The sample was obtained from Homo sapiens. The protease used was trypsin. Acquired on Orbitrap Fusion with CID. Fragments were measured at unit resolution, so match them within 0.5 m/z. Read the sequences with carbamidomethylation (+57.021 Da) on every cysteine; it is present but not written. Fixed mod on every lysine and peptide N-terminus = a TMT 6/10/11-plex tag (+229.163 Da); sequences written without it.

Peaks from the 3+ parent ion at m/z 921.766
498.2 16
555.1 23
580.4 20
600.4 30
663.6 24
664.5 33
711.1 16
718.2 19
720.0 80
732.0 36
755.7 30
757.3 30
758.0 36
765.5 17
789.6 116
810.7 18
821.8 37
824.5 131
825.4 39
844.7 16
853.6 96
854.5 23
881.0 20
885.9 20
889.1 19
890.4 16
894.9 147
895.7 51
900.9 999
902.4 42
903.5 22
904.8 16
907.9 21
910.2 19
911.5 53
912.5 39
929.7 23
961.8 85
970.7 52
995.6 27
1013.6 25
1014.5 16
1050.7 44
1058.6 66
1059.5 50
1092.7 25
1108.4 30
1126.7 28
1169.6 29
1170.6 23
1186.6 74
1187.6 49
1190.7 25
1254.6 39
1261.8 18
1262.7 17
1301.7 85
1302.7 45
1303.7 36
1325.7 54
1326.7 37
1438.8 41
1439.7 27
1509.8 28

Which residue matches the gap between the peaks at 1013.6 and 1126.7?
The gap is 113.1, which matches leucine or isoleucine (L/I), residue mass 113.1.

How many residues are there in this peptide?
23 amino acid residues.

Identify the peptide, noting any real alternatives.
AM(+15.99)TDTFTLQAHDQFSPFSSSSGR
Certainty: confident, 99%

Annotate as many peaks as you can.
{"y6": 580.4, "b4": 664.5, "y13++": 720.0, "b11++": 732.0, "b12++": 789.6, "y8": 824.5, "y8 isotope": 825.4, "b13++": 853.6, "y9": 911.5, "b15-H2O++": 961.8, "b15++": 970.7, "b7-H2O": 995.6, "b7": 1013.6, "b7 isotope": 1014.5, "y19++": 1050.7, "y10": 1058.6, "y10 isotope": 1059.5, "b17++": 1092.7, "b8": 1126.7, "y11-NH3": 1169.6, "y11": 1186.6, "y11 isotope": 1187.6, "b9": 1254.6, "y12": 1301.7, "y12 isotope": 1302.7, "b10": 1325.7, "b10 isotope": 1326.7, "y13": 1438.8, "y13 isotope": 1439.7, "y14": 1509.8}

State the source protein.
Methylcrotonoyl-CoA carboxylase subunit alpha, mitochondrial (MCCC1, Q96RQ3), residues 521 to 543.

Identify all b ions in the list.
b4, b7, b8, b9, b10, b11, b12, b13, b15 and b17.

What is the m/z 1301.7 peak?
The annotation at m/z 1301.7 is y12, which stands for the last 12 residues (DQFSPFSSSSGR), charge 1+.